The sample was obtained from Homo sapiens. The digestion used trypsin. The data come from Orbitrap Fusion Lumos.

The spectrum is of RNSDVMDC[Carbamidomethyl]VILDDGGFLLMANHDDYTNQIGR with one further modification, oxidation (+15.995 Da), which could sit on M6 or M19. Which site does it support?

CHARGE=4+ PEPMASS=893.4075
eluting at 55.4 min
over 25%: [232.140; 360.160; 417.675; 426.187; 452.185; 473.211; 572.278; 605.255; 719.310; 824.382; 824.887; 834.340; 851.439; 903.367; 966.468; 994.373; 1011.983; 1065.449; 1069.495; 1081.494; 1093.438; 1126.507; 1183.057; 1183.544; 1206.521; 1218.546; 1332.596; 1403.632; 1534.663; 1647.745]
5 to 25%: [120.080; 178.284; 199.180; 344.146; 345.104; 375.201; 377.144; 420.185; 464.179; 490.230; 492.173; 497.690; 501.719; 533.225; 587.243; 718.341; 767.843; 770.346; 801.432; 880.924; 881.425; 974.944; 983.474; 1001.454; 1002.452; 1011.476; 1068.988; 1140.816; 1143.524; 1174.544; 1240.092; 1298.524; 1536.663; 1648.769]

The ion evidence from b(7) at 834.340, b(9) at 1093.438 and y(21)^2 at 1183.057 matches a modified M6 and not a modification on M19. The modification resides on M6; written in full, RNSDVM[Oxidation]DC[Carbamidomethyl]VILDDGGFLLMANHDDYTNQIGR.

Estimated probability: 0.99
Peaks accounted for: 1093.44 b(9), 572.28 b(5), 1403.63 y(12), 834.34 b(7), 473.21 b(4), 1183.06 y(21)^2, 1534.66 y(13), 994.37 b(8), 360.16 b(6)^2, 1065.45 a(9), 1126.51 y(20)^2, 851.44 y(7), 1011.98 y(18)^2 M+1, 232.14 y(2), 1069.50 y(19)^2 M+1, 1332.60 y(11), 966.47 y(8), 1218.55 y(10), 1081.49 y(9), 1206.52 b(10), 719.31 b(6), 824.89 y(14)^2 M+1, 1647.75 y(14), 417.68 b(7)^2, 824.38 y(14)^2, 881.43 y(15)^2 M+1, 1011.48 y(18)^2, 1068.99 y(19)^2, 880.92 y(15)^2, 375.20 int(GGFL), 120.08 Imm-F, 1174.54 y(21)-NH3^2, 767.84 y(13)^2, 345.10 int(DDGG), 770.35 b(7)-CH4SO, 377.14 int(DGGF), 497.69 b(8)^2, 344.15 int(LDD)